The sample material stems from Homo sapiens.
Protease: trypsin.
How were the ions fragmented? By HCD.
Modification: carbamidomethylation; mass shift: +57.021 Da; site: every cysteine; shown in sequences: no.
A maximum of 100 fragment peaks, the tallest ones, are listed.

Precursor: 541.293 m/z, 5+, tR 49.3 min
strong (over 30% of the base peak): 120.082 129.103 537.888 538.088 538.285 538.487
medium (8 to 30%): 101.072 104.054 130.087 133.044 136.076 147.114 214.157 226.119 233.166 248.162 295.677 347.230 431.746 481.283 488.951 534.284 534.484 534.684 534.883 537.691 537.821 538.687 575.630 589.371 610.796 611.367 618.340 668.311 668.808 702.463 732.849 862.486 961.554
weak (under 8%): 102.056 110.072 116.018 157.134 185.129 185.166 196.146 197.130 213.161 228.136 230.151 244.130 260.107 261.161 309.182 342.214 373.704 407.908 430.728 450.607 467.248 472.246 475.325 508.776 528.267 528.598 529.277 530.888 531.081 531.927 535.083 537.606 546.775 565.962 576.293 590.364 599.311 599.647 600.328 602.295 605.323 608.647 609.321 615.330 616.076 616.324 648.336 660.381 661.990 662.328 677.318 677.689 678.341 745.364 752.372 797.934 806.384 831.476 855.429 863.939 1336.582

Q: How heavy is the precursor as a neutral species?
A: Subtract 1.00728 from the m/z and multiply the result by 5: 2701.429 Da.

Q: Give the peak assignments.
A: [(147.11, "y1+"), (248.16, "y2+"), (347.23, "y3+"), (475.33, "y4+"), (589.37, "y5+"), (197.13, "y5+++"), (702.46, "y6+"), (862.49, "y7+"), (431.75, "y7++"), (961.55, "y8+"), (481.28, "y8++"), (537.82, "y9++"), (611.37, "y10++"), (407.91, "y10+++"), (450.61, "y11+++"), (488.95, "y12+++"), (609.32, "y15+++"), (677.32, "b11++"), (129.10, "y1-H2O+"), (130.09, "y1-NH3+"), (230.15, "y2-H2O+"), (618.34, "b5-NH3+"), (309.18, "b5-H2O++"), (373.70, "b6-NH3++"), (430.73, "b7-NH3++"), (546.78, "b9-NH3++"), (610.80, "b10-H2O++"), (1336.58, "b11-NH3+"), (668.31, "b11-H2O++"), (668.81, "b11-NH3++"), (732.85, "b12-NH3++"), (806.38, "b13-NH3++"), (101.07, "a1+"), (214.16, "a2+"), (537.69, "precursor-H2O^5"), (537.89, "precursor-NH3^5"), (185.17, "internal IV-CO"), (213.16, "internal IV"), (228.14, "internal LN"), (233.17, "internal FI-CO"), (244.13, "internal DK"), (260.11, "internal VC"), (261.16, "internal FI"), (342.21, "internal NKV"), (102.06, "imm E"), (104.05, "imm M"), (110.07, "imm H"), (120.08, "imm F"), (133.04, "imm C(cam)"), (538.09, "precursor-NH3^5 isotope"), (538.29, "precursor-NH3^5 2nd isotope"), (538.49, "precursor-NH3^5 3rd isotope")]

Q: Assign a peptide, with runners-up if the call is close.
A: QLKQHQNTMEDKFIVCLNKVTK
Estimated probability: 0.99

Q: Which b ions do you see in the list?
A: b11.

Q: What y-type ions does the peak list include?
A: y1, y2, y3, y4, y5, y6, y7, y8, y9, y10, y11, y12 and y15.

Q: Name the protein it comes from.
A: DNA-dependent protein kinase catalytic subunit (PRKDC, P78527), residues 2348 to 2369.

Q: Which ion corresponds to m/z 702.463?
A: m/z 702.463 is y6+: the last 6 residues (LNKVTK), charge 1+.